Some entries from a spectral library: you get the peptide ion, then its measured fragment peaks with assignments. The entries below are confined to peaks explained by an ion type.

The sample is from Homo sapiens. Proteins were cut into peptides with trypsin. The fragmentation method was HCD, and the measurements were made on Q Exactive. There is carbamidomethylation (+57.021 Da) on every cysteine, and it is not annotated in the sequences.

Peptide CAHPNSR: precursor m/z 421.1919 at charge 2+
110.072	55	immonium H
175.120	13	y1
204.081	17	a2
212.104	5	internal PN
232.075	4	b2
237.127	4	y4++
296.652	5	y5-H2O++
305.657	27	y5++
351.125	7	b3-H2O
359.165	4	y3-NH3
369.135	14	b3
376.194	5	y3
412.677	6	precursor-NH3++
456.223	7	y4-NH3
473.248	100	y4
610.308	20	y5
681.349	4	y6
Confidence: 98%

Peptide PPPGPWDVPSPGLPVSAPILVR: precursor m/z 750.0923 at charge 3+
155.082	16	internal PG
167.082	3	internal PS-H2O
169.134	38	internal VP-CO
175.120	6	y1
185.093	5	internal PS
197.129	19	internal VP
266.151	4	internal VPS-H2O
268.166	8	internal PGL
284.162	7	internal VPS
339.167	10	internal PSPG
355.198	5	internal SPGL
452.252	5	internal PSPGL
467.300	3	y9-H2O++
476.304	23	y9++
535.271	4	internal PPGPW
553.241	3	internal PGPWD
597.410	31	y5
632.320	6	b6
650.295	4	internal PPGPWD
668.448	11	y6
729.339	3	b7-H2O
747.349	19	b7
755.480	65	y7
818.421	5	a8
828.409	3	b8-H2O
846.418	26	b8
854.550	17	y8
951.602	100	y9
1012.492	7	b10-H2O
1030.503	13	b10
1121.712	3	y11
1166.565	3	b12-H2O
1184.579	18	b12
1218.763	3	y12
1269.668	9	a13
1297.662	14	b13
Confidence: 99%

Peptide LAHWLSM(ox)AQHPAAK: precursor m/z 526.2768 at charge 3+
110.072	84	immonium H
129.103	100	y1-H2O
130.087	20	y1-NH3
147.113	25	y1
157.134	8	a2
159.092	7	immonium W
169.098	10	internal PA
209.104	18	internal AH
218.151	15	y2
235.120	6	internal HP
240.135	10	internal PAA
289.188	8	y3
322.188	29	b3
324.148	8	internal HW
386.241	57	y4
464.900	10	y12+++
523.303	14	y5
722.398	15	y7
Confidence: 90%
Could also be: LAHW(ox)LSMAQHPAAK, 5%